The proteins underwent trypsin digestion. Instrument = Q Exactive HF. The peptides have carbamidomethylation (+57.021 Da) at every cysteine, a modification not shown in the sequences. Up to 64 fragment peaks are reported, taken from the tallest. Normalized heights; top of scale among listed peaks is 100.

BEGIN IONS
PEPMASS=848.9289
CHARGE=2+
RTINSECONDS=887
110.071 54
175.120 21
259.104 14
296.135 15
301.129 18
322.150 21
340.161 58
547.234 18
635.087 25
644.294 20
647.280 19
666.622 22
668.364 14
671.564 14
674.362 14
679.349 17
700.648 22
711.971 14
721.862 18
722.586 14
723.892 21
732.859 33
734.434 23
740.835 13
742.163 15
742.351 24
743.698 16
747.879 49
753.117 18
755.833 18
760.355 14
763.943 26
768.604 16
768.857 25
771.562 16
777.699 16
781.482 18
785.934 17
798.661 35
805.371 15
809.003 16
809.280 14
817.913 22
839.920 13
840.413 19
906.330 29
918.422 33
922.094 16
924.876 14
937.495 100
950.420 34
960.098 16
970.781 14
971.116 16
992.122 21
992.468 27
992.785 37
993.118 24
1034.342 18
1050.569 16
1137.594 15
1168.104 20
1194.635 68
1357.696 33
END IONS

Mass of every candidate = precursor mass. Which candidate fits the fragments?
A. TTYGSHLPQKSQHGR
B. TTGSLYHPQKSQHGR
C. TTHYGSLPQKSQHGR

Which one? C, TTHYGSLPQKSQHGR. Tally of matched b and y ions: 6 for A, 4 for B and 11 for C.

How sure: confident
Explained peaks:
ion	m/z
y1	175.120
y8	937.495
y9	1050.569
y10	1137.594
y11	1194.635
y12	1357.696
y12^2	679.349
y13^2	747.879
b3	340.161
b6	647.280
b7	760.355
b3-H2O	322.150
b7-H2O	742.351
prec-H2O^2	839.920
prec-NH3^2	840.413
Imm-H	110.071